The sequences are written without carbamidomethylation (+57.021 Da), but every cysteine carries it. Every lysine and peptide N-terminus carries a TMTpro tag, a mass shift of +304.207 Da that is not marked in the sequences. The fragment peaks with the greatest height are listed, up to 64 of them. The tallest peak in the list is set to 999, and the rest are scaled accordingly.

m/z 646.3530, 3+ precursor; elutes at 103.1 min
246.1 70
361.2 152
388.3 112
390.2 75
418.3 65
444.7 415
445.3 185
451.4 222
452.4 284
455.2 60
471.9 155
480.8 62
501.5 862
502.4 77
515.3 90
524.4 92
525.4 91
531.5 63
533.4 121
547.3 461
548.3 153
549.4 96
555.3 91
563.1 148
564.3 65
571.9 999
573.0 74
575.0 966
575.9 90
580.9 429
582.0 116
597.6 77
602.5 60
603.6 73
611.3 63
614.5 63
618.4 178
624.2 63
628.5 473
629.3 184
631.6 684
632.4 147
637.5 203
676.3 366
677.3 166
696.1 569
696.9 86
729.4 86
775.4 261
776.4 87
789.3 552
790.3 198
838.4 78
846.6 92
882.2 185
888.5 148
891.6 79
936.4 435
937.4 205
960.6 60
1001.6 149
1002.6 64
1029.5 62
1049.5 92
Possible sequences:
- GDLGQLLFLEWDAR: confident, 99%
PTMs: only the fixed ones
Monoisotopic mass: 1936.0379 Da
Precursor mass error: -0.4 ppm
Intensity explained: 54%
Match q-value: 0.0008
Measured neutral mass: 1936.037 Da
Fragment assignments: 246.1 (y2); 361.2 (y3); 547.3 (y4); 676.3 (y5); 936.4 (y7); 1049.5 (y8); 775.4 (b5); 888.5 (b6); 444.7 (b6++); 1001.6 (b7); 501.5 (b7++); 575.0 (b8++); 631.6 (b9++); 696.1 (b10++); 846.6 (b12++); 882.2 (b13++); 789.3 (y6 or b11++); 548.3 (y4 13C); 677.3 (y5 13C); 776.4 (b5 13C); 937.4 (y7 13C); 1002.6 (b7 13C)

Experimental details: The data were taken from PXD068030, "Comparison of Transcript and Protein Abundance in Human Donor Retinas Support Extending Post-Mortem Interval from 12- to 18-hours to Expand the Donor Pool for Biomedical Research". The sample analysed here came from Homo sapiens. Digested with trypsin. Acquired on Orbitrap Eclipse with CID. Fragments were measured at unit resolution, so match them within 0.5 m/z.